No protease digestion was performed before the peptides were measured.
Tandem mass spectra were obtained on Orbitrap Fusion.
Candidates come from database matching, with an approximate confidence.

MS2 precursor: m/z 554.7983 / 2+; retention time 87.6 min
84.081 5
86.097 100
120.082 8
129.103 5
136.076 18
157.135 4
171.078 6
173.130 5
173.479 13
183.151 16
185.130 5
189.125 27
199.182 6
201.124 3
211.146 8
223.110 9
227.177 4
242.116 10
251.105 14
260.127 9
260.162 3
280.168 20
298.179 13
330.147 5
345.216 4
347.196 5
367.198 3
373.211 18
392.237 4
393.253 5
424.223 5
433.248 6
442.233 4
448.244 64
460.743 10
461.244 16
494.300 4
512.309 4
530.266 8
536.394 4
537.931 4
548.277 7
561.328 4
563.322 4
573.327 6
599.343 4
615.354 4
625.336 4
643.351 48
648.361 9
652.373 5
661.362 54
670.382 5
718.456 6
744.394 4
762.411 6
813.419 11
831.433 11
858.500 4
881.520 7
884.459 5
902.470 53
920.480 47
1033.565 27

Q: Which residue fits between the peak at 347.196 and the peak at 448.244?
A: Here the gap is 101.048, a match for threonine (T) with its residue mass of 101.048.

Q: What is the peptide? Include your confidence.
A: YSPISITSALG (firm, 99%)

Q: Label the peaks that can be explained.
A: 86.097 (immonium L/I) | 448.244 (y5) | 661.362 (b6) | 902.470 (b9-H2O) | 643.351 (b6-H2O) | 920.480 (b9) | 189.125 (y2) | 1033.565 (b10) | 280.168 (int. SPI-H2O) | 136.076 (immonium Y) | 373.211 (int. ITSA) | 183.151 (int. PI-CO) | 461.244 (b4) | 251.105 (b2) | 298.179 (int. SPI) | 831.433 (b8-H2O) | 242.116 (int. TSA-H2O) | 260.127 (int. TSA) | 648.361 (y7) | 223.110 (a2) | 211.146 (int. PI) | 530.266 (b5-H2O) | 548.277 (b5) | 762.411 (b7) | 433.248 (a4) | 173.130 (int. IS-CO) | 185.130 (int. AL) | 347.196 (y4) | 330.147 (b3-H2O) | 561.328 (y6) | 858.500 (y9) | 744.394 (b7-H2O) | 599.343 (int. PISITS) | 157.135 (int. AL-CO) | 512.309 (int. PISIT) | 260.162 (y3) | 201.124 (int. IS)

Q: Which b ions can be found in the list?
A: b2, b4, b5, b6, b7, b9 and b10.